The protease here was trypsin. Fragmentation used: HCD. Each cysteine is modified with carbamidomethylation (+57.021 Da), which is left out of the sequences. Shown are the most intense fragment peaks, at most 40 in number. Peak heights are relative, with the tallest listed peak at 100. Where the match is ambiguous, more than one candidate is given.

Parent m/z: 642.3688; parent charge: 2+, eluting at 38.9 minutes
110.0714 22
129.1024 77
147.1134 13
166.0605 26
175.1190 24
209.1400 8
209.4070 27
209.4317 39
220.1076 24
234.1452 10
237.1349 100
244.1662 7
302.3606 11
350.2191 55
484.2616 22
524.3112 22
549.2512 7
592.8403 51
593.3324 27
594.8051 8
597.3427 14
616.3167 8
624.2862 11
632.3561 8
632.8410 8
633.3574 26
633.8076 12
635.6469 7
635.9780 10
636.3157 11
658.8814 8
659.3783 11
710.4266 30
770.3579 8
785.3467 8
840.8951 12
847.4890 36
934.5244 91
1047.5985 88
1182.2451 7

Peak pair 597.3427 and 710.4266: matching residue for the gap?
Between the peaks lies a gap of 113.0839, matching leucine or isoleucine (L/I), for which the residue mass is 113.0841.

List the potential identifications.
VHISHLLAHTR (prob. 99%)

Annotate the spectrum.
b2 237.1349 | y8 934.5244 | y9 1047.5985 | b3 350.2191 | y10^2 592.8403 | y7 847.4890 | y6 710.4266 | precursor-H2O^2 633.3574 | y1 175.1190 | y9^2 524.3112 | imm. H 110.0714 | y4 484.2616 | y5 597.3427 | a2 209.1400

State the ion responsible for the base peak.
The peak at m/z 237.1349 is assigned to b2, which represents the first 2 residues (VH), charge 1+.

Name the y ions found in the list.
y1, y4, y5, y6, y7, y8, y9 and y10.